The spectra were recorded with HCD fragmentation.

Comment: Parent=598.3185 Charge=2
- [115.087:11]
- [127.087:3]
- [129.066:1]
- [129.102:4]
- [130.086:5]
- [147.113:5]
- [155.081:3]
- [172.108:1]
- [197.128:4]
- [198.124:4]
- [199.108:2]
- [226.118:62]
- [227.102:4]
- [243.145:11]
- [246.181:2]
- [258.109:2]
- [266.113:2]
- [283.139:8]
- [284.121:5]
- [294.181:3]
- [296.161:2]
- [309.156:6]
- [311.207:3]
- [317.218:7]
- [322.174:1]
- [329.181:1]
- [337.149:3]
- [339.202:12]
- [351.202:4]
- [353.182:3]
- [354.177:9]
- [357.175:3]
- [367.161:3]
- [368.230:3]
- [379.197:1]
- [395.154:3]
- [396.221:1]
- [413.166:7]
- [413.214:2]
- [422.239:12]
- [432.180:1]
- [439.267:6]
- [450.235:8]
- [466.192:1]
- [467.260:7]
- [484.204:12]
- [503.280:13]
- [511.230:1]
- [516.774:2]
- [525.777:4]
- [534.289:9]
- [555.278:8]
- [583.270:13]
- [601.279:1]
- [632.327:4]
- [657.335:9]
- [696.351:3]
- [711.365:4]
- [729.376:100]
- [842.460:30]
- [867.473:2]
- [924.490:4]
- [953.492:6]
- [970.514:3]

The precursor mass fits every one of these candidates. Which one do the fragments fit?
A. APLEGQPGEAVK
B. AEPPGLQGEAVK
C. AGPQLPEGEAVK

Which one? C, AGPQLPEGEAVK. b and y ions that find a matching peak: 4 for A, 4 for B and 13 for C.

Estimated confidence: high, 99%
Fragment ions: 147.113 is y1; 246.181 is y2; 317.218 is y3; 503.280 is y5; 632.327 is y6; 729.376 is y7; 842.460 is y8; 970.514 is y9; 534.289 is y10²⁺; 129.066 is b2; 226.118 is b3; 354.177 is b4; 467.260 is b5; 129.102 is y1-H2O; 130.086 is y1-NH3; 711.365 is y7-H2O; 953.492 is y9-NH3; 525.777 is y10-NH3²⁺; 337.149 is b4-NH3; 450.235 is b5-NH3; 198.124 is a3; 439.267 is a5; 127.087 is int. GP-CO; 155.081 is int. GP; 199.108 is int. PE-CO; 227.102 is int. PE; 258.109 is int. GEA; 283.139 is int. GPQ; 339.202 is int. PQL; 357.175 is int. GEAV; 396.221 is int. GPQL; 413.166 is int. PEGE; 484.204 is int. PEGEA; 583.270 is int. PEGEAV